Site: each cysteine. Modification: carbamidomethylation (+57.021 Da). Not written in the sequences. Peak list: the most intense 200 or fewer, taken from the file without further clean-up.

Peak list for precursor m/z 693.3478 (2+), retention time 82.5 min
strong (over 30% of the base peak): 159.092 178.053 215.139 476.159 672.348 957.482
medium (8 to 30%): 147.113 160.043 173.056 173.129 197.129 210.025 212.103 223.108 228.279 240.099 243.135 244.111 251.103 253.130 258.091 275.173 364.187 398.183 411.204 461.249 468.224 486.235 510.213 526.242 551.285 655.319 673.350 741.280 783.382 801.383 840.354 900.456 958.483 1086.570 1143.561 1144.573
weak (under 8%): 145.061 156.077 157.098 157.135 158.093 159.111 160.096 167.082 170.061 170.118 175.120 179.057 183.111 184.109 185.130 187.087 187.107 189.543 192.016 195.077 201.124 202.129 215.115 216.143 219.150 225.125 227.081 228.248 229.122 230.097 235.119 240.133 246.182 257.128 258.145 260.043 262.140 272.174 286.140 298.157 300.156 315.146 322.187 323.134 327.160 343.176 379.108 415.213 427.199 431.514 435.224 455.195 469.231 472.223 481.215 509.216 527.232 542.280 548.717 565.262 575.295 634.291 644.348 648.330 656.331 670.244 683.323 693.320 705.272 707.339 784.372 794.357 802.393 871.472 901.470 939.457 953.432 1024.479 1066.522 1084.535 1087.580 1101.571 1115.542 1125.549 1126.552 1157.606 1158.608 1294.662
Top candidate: EIWGVEPNWQK - 0.99
Calculated monoisotopic mass: 1384.6776 Da; Precursor error: +2.5 ppm; Explained intensity: 50%; Cleavages seen: 9 of 10; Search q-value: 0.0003; Precursor neutral mass: 1384.681 Da; Stretches of unproven order: E1-I2
Annotated peaks: y1 (147.113) | y2 (275.173) | y3 (461.249) | y4 (575.295) | y5 (672.348) | y6 (801.383) | y7 (900.456) | y8 (957.482) | y9 (1143.561) | b2 (243.135) | b4 (486.235) | y2-NH3 (258.145) | y5-NH3 (655.319) | y6-H2O (783.382) | y6-NH3 (784.372) | y9-H2O (1125.549) | b2-H2O (225.125) | b3-H2O (411.204) | b4-H2O (468.224) | a2 (215.139) | int GV (157.098) | int PN-CO (184.109) | int PN (212.103) | int WG (244.111) | int GVE (286.140) | int WQ (315.146) | int WGV (343.176) | int PNW (398.183) | int WGVE (472.223) | int PNWQ (526.242) | imm(W) (159.092) | imm(W) isotope (160.096) | a2 isotope (216.143) | b4-H2O isotope (469.231) | y5 isotope (673.350) | y6 isotope (802.393) | y8 isotope (958.483) | y9 isotope (1144.573)

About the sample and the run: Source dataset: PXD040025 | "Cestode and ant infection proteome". The sample was taken from Temnothorax nylanderi. Protease: trypsin. Acquisition: HCD on Q Exactive HF.